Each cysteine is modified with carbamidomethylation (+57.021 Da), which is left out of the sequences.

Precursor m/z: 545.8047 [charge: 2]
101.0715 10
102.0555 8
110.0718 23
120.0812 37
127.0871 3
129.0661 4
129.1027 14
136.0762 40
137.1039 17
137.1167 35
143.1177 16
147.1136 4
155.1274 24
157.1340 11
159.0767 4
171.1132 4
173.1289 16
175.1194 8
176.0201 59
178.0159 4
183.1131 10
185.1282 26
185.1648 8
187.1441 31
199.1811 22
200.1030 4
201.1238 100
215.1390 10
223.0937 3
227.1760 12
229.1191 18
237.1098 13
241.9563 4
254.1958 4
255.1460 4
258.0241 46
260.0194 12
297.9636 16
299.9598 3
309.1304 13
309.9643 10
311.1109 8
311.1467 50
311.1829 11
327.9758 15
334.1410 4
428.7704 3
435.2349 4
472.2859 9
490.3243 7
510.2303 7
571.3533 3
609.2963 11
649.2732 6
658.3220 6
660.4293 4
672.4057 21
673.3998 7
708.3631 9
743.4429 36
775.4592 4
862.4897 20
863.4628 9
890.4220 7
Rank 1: DLSDGIHVVK(+8.01)
Confidence in the match: favoured
Runners-up: n/a
Assignments: y1 at 155.13; y2 at 254.20; y4 at 490.32; y6 at 660.43; y7 at 775.46; y8 at 862.49; b2 at 229.12; y1-18 at 137.12; a2 at 201.12; immonium H at 110.07

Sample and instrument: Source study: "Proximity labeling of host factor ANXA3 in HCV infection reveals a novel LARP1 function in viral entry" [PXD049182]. The protease used was trypsin. Instrument = Q Exactive; fragmentation = HCD.